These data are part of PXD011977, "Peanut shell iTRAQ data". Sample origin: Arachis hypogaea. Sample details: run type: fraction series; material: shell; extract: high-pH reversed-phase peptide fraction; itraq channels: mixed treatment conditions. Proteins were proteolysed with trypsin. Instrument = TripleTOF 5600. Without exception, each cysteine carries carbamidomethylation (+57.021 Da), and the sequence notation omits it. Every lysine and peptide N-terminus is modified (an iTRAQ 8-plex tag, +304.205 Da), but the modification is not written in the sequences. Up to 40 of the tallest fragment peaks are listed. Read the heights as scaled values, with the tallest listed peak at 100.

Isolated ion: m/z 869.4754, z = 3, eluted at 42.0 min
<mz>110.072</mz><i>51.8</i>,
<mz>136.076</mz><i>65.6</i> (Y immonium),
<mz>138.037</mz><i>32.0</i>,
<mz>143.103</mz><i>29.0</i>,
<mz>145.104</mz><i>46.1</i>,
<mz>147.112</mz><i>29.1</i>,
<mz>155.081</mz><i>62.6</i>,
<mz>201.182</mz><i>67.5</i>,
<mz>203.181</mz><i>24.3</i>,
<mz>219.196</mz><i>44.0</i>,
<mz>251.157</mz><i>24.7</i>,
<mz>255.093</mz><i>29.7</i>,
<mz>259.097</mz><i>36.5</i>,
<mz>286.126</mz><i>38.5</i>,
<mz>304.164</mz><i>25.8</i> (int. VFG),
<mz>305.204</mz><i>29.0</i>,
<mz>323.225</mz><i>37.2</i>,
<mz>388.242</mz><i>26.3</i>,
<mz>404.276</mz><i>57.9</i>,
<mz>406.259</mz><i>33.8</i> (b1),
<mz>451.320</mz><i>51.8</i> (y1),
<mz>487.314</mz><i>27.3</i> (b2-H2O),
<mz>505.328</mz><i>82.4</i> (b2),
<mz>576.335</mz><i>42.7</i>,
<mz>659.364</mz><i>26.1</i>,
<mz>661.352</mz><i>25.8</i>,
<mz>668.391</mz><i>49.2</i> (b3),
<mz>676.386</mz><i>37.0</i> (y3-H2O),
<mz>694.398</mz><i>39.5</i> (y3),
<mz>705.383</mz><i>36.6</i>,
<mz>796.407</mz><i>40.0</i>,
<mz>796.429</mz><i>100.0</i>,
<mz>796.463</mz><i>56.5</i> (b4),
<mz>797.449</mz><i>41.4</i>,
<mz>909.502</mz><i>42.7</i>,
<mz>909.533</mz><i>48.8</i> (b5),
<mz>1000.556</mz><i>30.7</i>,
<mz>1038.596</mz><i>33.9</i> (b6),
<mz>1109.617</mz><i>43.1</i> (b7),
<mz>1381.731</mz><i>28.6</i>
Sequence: TVYQIEAVFGQTGVDNEK (almost certain)
Modifications: only the fixed ones
Chemical formula: C102[13C]14H184N28[15N]2O37
Mass error: +7.5 ppm
Backbone bonds with an ion: 9 of 17
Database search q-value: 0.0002
Measured neutral mass: 2605.404 Da